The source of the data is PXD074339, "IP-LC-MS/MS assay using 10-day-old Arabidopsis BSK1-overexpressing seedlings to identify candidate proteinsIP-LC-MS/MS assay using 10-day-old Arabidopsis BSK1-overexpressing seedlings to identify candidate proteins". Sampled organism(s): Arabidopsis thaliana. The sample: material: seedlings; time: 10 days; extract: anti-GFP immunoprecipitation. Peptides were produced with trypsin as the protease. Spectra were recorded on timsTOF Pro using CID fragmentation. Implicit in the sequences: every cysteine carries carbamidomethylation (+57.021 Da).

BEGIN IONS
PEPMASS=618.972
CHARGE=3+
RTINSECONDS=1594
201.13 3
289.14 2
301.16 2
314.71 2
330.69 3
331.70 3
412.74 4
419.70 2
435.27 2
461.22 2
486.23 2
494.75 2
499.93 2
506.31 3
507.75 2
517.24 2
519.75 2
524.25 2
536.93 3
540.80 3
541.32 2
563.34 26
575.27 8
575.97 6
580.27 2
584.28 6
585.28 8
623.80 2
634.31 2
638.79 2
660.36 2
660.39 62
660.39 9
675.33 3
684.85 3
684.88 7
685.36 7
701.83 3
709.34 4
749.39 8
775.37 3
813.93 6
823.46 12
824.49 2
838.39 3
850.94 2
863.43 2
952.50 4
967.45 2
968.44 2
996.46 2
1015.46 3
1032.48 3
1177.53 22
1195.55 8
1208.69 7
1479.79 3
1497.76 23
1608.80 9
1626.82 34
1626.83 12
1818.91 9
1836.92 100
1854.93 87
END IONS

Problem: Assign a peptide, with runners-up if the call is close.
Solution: EVEECKKEYPGAFIR
Estimated confidence: secure, 99%

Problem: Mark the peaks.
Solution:
mz,ion
289.14,int CK
435.27,y(3)
499.93,y(12)+++
506.31,y(4)
540.80,y(9)++
563.34,y(5)
575.97,y(14)+++
660.39,y(6)
684.85,y(11)++
701.83,b(12)-H2O++
749.39,y(12)++
775.37,b(13)-H2O++
823.46,y(7)
863.43,y(14)++
952.50,y(8)
1015.46,b(8)-NH3
1032.48,b(8)
1177.53,b(9)-H2O
1195.55,b(9)
1208.69,y(10)
1479.79,y(12)-H2O
1497.76,y(12)
1608.80,y(13)-H2O
1626.82,y(13)
1854.93,precursor